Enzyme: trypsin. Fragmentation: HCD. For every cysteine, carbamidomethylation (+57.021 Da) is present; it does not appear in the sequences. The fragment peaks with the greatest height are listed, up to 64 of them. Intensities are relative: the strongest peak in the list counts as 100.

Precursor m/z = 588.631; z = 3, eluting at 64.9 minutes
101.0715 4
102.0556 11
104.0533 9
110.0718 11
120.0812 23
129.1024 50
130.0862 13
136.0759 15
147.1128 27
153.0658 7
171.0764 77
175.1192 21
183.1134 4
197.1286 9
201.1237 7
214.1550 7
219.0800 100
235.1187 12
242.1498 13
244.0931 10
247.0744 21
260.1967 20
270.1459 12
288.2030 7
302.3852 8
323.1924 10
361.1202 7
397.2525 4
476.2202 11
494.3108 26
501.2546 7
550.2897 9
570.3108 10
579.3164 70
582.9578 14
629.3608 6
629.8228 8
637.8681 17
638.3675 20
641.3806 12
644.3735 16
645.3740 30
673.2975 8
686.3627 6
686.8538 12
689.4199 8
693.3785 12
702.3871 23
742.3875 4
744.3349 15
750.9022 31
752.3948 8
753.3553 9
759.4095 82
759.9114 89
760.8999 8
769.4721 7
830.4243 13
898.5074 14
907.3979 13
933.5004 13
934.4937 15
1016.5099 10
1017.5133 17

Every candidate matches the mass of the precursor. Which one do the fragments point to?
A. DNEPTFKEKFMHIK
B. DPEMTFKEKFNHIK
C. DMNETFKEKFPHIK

C, i.e. DMNETFKEKFPHIK. The b and y ion matches total 3 for A, 3 for B and 12 for C.

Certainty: almost certain, 99%
Assigned peaks: immonium E = 102.0556, immonium M = 104.0533, immonium H = 110.0718, immonium F = 120.0812, y1-H2O = 129.1024, y1-NH3 = 130.0862, y1 = 147.1128, a2 = 219.0800, int(PH) = 235.1187, int(NE) = 244.0931, b2 = 247.0744, y2 = 260.1967, b3 = 361.1202, y3 = 397.2525, y4 = 494.3108, y13+++ = 550.2897, prec-NH3+++ = 582.9578, y10-NH3++ = 629.3608, y10++ = 637.8681, y10++ isotope = 638.3675, y5 = 641.3806, y11-H2O++ = 693.3785, y11++ = 702.3871, b12-NH3++ = 744.3349, y12-NH3++ = 750.9022, y12++ = 759.4095, y12++ isotope = 759.9114, y6 = 769.4721, y7 = 898.5074